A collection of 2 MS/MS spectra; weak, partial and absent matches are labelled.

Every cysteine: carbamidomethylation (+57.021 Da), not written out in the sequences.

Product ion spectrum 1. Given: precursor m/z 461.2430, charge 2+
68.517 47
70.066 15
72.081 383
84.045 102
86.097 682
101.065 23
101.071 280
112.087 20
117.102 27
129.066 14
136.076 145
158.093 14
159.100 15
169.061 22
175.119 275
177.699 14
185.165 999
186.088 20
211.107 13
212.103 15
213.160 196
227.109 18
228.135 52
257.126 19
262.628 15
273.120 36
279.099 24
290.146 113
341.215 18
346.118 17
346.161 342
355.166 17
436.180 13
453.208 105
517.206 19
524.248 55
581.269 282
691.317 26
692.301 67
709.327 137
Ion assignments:
175.119	y1 +R
290.146	y2 +D
453.208	y3 +Y
524.248	y4 +A
262.628	y4²⁺
581.269	y5 +G
709.327	y6 +Q
355.166	y6²⁺
213.160	b2 +LV
341.215	b3 +Q
158.093	y1-NH3
273.120	y2-NH3
436.180	y3-NH3
691.317	y6-H2O
692.301	y6-NH3
346.161	y6-H2O²⁺
185.165	a2
129.066	GA internal
186.088	QG internal
228.135	VQ internal
257.126	QGA internal
279.099	YD internal
72.081	imm V
84.045	imm Q-NH3
86.097	imm L/I
101.071	imm Q
112.087	imm R-NH3
136.076	imm Y
Likeliest peptide: LVQGAYDR [secure, 99%]
Intensity explained: 95%
Bonds covered: 6 of 7
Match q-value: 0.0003

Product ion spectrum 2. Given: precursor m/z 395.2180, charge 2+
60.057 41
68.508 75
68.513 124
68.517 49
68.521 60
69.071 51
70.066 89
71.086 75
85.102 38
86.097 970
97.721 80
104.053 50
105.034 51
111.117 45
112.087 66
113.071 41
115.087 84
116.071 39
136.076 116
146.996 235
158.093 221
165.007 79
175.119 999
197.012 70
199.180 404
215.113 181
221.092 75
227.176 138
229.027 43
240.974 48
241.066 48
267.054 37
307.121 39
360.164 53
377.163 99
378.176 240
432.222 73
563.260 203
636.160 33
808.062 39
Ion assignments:
175.119	y1 +R
432.222	y4 +GAE
563.260	y5 +M
227.176	b2 +II
158.093	y1-NH3
199.180	a2
86.097	imm L/I
104.053	imm M
112.087	imm R-NH3
Likeliest peptide: IIMGAER [favoured, 75%]

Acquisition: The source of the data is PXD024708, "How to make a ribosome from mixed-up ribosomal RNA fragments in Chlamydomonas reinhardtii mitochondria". The analysed material came from Chlamydomonas reinhardtii. The study characterises the mitochondrial ribosome of the green alga Chlamydomonas reinhardtii by biochemistry, cryo-EM, cryo-ET and amiRNA knockdowns. Mitoribosomes were isolated from purified mitochondria by sucrose density gradients, and gradient fractions were analysed by nanoLC-MS/MS to identify their protein composition. Only one run is deposited here. Methanol/ammonium acetate precipitation, DTT reduction, iodoacetamide alkylation, trypsin digestion; nanoLC (C18, 160 min gradient) on Q Exactive Plus, positive mode DDA, HCD top10. Protease used: trypsin.